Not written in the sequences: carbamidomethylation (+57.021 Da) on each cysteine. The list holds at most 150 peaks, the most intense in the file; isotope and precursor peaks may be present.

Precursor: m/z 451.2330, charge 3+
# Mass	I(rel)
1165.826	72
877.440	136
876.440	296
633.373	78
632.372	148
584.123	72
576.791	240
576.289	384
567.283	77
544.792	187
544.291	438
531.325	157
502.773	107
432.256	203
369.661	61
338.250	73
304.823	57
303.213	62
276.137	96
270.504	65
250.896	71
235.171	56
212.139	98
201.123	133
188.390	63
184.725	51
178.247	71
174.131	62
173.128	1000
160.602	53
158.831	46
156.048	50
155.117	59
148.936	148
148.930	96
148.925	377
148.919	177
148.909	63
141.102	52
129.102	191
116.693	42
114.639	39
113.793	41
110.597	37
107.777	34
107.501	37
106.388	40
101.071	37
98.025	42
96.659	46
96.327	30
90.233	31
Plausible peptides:
#1 TVM(ox)KDETVERK (99%)
Source protein: Phosphoribosylformylglycinamidine synthase (purL, A0A2D3L7F0)
Taxon: Prevotella intermedia
Fragment assignments: 173.128 (a2); 544.291 (y9-64(2+)); 576.289 (y9(2+)); 876.440 (y7); 576.791 (y9(2+) iso1); 432.256 (y3); 129.102 (y1-18); 544.792 (y9-64(2+) iso1); 531.325 (y4); 632.372 (y5); 877.440 (y7 iso1); 201.123 (b2); 502.773 (y8(2+)); 276.137 (internal M(ox)K); 633.373 (y5 iso1); 567.283 (y9-18(2+)); 303.213 (y2); 174.131 (a2 iso1)

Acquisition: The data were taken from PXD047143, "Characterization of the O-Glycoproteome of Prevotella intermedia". Sample species: Prevotella intermedia ATCC 25611 = DSM 20706. Sample details: strain: ATCC 25611. Proteolysis: trypsin. The measurements were made on Orbitrap Fusion Lumos.